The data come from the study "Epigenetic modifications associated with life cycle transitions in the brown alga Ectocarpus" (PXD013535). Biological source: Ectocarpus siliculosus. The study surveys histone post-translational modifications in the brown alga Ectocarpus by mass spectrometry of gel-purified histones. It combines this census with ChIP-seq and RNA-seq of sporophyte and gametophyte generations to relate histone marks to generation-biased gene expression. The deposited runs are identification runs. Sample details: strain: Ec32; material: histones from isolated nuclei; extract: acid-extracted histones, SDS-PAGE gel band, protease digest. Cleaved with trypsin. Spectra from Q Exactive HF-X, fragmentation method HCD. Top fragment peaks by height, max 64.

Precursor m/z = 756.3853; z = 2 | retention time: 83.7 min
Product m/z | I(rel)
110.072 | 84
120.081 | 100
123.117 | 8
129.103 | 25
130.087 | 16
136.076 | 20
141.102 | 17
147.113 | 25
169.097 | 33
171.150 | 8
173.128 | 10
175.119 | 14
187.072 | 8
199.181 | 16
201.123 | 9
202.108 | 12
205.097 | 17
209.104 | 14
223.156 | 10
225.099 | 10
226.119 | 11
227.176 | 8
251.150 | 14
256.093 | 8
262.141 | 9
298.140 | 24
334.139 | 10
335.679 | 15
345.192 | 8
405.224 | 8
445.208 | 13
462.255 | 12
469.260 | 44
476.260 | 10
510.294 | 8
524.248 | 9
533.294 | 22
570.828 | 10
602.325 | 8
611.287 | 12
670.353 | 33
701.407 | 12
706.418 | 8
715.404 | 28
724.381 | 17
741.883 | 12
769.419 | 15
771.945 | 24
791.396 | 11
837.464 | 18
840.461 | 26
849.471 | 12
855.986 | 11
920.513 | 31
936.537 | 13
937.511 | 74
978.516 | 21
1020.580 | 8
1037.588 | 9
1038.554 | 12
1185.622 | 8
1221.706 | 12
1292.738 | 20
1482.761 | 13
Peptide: FGETVEFVDELVK
Probability: 90%
Close rivals: n/a
Error: +0.3 ppm
Intensity explained: 19%
From protein: PI3K/PI4K catalytic domain-containing protein (Esi_0038_0019, D8LLV8)
Residues: 358-370
Taxon: Ectocarpus siliculosus
Order not shown by the fragments: F1-G2, T4-V5, F7-V12
Peak identities:
- 147.113: y1
- 849.471: y7
- 978.516: y8
- 205.097: b2
- 334.139: b3
- 129.103: y1-H2O
- 130.087: y1-NH3
- 120.081: immonium F